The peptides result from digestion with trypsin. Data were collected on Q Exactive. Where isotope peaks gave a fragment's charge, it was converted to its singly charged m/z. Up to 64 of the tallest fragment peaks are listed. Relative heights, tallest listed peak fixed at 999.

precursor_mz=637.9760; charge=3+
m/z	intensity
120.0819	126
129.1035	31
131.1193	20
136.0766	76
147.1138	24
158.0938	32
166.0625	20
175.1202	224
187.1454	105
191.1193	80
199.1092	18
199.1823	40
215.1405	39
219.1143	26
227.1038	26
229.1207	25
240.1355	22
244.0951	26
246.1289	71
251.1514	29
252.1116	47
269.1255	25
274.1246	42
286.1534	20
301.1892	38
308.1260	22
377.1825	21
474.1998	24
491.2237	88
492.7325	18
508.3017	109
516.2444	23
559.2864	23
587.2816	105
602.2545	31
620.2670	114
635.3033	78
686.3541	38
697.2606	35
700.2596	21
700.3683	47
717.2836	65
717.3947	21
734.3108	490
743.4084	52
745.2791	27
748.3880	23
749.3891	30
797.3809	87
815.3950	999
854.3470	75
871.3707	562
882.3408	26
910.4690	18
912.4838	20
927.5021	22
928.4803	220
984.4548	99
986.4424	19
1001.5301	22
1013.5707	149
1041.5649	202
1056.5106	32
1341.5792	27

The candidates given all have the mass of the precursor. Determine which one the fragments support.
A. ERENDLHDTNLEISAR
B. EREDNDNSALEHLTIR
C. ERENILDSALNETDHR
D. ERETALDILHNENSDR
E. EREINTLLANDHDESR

D, i.e. ERETALDILHNENSDR. How many b and y ions match? 2 for A, 2 for B, 2 for C, 15 for D and 2 for E.

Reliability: secure
Peak annotations:
158.09,y_1-NH3
175.12,y_1
229.12,internal-LD
244.10,internal-NE
251.15,internal-LH
252.11,internal-HN
269.13,b_2-NH3
286.15,b_2
377.18,y_3
474.20,y_4-NH3
491.22,y_4
492.73,y_8²⁺
516.24,b_4
559.29,a_5
587.28,b_5
602.25,y_5-H2O
620.27,y_5
700.37,b_6
717.28,y_6-NH3
734.31,y_6
797.38,b_7-H2O
815.40,b_7
854.35,y_7-NH3
871.37,y_7
910.47,b_8-H2O
928.48,b_8
984.45,y_8
1013.57,a_9
1041.56,b_9